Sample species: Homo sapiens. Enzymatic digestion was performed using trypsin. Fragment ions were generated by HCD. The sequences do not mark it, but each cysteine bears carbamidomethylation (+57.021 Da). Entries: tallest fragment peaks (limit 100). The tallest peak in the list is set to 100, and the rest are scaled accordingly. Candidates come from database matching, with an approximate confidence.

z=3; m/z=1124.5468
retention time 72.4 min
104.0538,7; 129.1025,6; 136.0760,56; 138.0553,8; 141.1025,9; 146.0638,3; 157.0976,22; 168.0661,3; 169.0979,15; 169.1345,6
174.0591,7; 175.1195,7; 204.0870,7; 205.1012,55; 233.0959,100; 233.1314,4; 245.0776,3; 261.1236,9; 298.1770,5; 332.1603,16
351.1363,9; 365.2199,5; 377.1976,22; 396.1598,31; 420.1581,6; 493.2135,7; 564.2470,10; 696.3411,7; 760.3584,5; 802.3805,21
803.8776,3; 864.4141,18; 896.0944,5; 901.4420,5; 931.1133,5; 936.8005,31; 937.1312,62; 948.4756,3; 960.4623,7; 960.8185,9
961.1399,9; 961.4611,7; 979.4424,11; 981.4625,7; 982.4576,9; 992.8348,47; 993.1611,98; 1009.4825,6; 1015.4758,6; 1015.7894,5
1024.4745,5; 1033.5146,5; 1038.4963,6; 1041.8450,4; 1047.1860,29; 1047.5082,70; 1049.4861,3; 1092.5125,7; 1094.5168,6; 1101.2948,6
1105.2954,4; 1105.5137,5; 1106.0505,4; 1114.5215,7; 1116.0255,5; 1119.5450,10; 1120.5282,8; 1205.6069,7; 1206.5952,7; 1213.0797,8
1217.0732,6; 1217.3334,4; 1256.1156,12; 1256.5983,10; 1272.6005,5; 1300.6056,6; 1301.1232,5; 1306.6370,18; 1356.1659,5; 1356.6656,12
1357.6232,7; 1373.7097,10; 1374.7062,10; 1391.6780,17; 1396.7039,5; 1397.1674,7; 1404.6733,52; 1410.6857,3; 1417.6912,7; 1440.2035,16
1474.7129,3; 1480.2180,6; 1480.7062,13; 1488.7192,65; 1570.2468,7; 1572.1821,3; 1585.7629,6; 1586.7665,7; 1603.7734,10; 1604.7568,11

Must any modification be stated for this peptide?
No, none to report.

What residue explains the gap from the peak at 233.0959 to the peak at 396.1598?
Taking the difference yields 163.0639, in agreement with tyrosine (Y), residue mass 163.0633.

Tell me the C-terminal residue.
It is arginine (R).

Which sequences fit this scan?
TMYPAPVTSSVYLSRDPDGNKIDLVCDAMR
Conf.: almost certain
Lower-ranked matches: -

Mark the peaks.
104.0538: immonium M
136.0760: immonium Y
141.1025: internal PA-CO
169.0979: internal PA
175.1195: y1
205.1012: a2
233.0959: b2
261.1236: internal YP
298.1770: internal PVT
332.1603: internal YPA
365.2199: internal PAPV
377.1976: y3
396.1598: b3
493.2135: b4
564.2470: b5
696.3411: y12^2
760.3584: b7
802.3805: y14^2
864.4141: y7
979.4424: y8
981.4625: y17^2
982.4576: b18-NH3^2
1047.1860: y28^3
1092.5125: y9
1119.5450: y19^2
1256.1156: y22^2
1306.6370: y23^2
1356.1659: y24^2
1356.6656: y24^2 M+1
1391.6780: y12
1404.6733: y25^2
1410.6857: b13
1440.2035: y26^2
1480.2180: y27-NH3^2
1488.7192: y27^2
1570.2468: y28^2
1585.7629: y14-H2O
1586.7665: y14-H2O M+1
1603.7734: y14